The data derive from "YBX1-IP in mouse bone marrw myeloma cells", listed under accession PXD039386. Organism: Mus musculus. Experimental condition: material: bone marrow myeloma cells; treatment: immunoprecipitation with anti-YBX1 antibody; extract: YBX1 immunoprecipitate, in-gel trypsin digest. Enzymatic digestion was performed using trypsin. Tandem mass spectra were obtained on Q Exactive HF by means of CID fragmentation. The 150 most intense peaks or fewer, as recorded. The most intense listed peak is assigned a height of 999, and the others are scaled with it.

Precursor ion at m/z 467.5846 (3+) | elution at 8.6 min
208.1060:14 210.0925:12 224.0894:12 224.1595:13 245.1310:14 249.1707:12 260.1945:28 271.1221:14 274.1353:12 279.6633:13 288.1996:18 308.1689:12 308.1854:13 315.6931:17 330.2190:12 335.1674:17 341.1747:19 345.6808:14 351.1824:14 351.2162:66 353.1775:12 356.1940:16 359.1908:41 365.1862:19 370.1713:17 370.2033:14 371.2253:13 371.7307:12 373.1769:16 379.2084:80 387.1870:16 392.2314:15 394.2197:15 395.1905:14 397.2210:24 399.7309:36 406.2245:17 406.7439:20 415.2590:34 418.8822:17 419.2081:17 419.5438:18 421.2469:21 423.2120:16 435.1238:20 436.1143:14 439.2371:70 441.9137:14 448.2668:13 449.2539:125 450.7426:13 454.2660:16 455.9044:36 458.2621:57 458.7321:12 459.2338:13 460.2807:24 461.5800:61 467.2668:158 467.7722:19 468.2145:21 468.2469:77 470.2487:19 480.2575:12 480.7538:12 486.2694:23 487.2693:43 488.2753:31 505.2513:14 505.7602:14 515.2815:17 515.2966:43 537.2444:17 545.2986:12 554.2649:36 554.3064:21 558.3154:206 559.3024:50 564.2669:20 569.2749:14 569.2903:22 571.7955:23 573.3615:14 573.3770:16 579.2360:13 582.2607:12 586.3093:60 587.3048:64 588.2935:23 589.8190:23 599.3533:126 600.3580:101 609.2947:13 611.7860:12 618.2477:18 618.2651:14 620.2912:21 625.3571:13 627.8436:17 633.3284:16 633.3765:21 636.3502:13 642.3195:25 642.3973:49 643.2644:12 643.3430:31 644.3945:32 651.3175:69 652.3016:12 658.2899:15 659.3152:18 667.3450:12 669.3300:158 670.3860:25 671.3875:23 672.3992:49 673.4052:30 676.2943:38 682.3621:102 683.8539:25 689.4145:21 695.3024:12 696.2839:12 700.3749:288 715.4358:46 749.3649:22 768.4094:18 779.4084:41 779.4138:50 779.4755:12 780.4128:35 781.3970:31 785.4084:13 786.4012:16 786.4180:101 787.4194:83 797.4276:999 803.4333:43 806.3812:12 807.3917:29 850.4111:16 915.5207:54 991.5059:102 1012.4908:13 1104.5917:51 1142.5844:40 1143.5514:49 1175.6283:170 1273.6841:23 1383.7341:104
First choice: QPALGHPGQRPDK
Confidence: 99%
Mods: none
Formula: C60H97N21O18
Mass error: -0.1 ppm
Bonds covered: 7 of 12
Residues the ladder does not order: Q1-P2, G5-H6, G8-Q9, P11-K13
Annotation: 797.4276 y(7), 700.3749 y(6), 1175.6283 y(11), 449.2539 b(5)-H2O, 991.5059 y(9), 682.3621 y(6)-H2O, 379.2084 ALGH internal, 651.3175 PGQRPD internal, 461.5800 precursor-H2O³⁺, 586.3093 b(6)-H2O, 1104.5917 y(10), 779.4138 y(7)-H2O, 515.2966 y(4), 359.1908 y(3), 780.4128 y(7)-H2O isotope, 627.8436 y(12)-H2O²⁺, 392.2314 b(4)-H2O, 208.1060 b(2)-H2O, 459.2338 y(8)-NH3²⁺